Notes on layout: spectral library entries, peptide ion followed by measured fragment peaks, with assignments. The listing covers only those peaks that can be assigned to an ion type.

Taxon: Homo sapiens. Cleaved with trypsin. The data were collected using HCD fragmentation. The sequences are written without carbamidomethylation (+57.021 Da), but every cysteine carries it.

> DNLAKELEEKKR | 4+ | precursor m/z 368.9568
175.12	64	y1
200.14	37	int. AK
202.08	16	a2
207.65	10	y3-NH3^2
212.07	19	b2-H2O
213.05	21	b2-NH3
215.14	23	int. EL-CO
216.16	24	y3^2
230.08	40	b2
243.13	9	int. EL
271.67	67	y4-H2O^2
280.68	24	y4^2
303.21	55	y2
311.17	6	int. AKE-H2O
329.18	5	int. AKE
336.20	87	y5-H2O^2
343.16	7	b3
345.20	28	y5^2
353.88	24	y8^3
377.56	85	y9^3
397.17	5	b4-NH3
401.74	90	y6^2
415.25	73	y10^3
431.31	32	y3
453.26	5	y11^3
457.26	100	y7-H2O^2
466.27	96	y7^2
521.80	8	y8-NH3^2
530.31	70	y8^2
560.35	57	y4
565.83	67	y9^2
689.39	53	y5
802.47	38	y6
931.52	32	y7
Probability correct: 99%

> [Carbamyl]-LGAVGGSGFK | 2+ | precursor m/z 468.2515
120.08	13	imm F
129.07	5	int. GA
129.10	100	a1
130.09	28	y1-NH3
143.12	15	int. AV-CO
147.11	41	y1
157.10	24	b1
171.11	24	int. AV
214.12	78	b2
228.13	4	int. GAV
257.16	8	a3
259.10	6	int. GGSG
276.17	4	y2-H2O
285.16	30	b3
294.18	24	y2
351.20	20	y3
438.23	15	y4
477.25	4	y5-H2O
480.26	10	b6-H2O
495.26	19	y5
534.27	8	y6-H2O
552.28	89	y6
651.35	54	y7
722.38	15	y8
779.40	64	y9
Probability correct: 99%

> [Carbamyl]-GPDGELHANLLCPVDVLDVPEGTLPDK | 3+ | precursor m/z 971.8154
129.10	8	y1-H2O
130.09	9	y1-NH3
133.04	21	imm C(cam)
147.11	19	y1
169.13	22	int. PV-CO
197.13	13	int. PV
213.09	9	int. PD
215.10	8	int. VD
227.10	9	int. PE
262.14	10	y2
284.12	6	int. PEG
312.16	71	int. PVD
357.16	15	int. CPV
359.19	55	y3
385.17	19	int. PEGT
411.22	17	int. PVDV
428.73	10	y8^2
472.19	31	int. CPVD
472.28	18	y4
498.26	17	int. PEGTL
524.25	14	b10^2
573.33	9	y5
580.79	9	b11^2
630.35	20	y6
639.33	22	int. PVDVLD
749.32	11	b7
820.37	9	b8
856.44	100	y8
934.40	24	b9
955.52	20	y9
1047.48	32	b10
1070.53	30	y10
1160.57	37	b11
1183.62	26	y11
1282.70	9	y12
1303.59	10	b12-NH3
1320.60	27	b12
1496.81	9	y14
1593.86	9	y15
Probability correct: 99%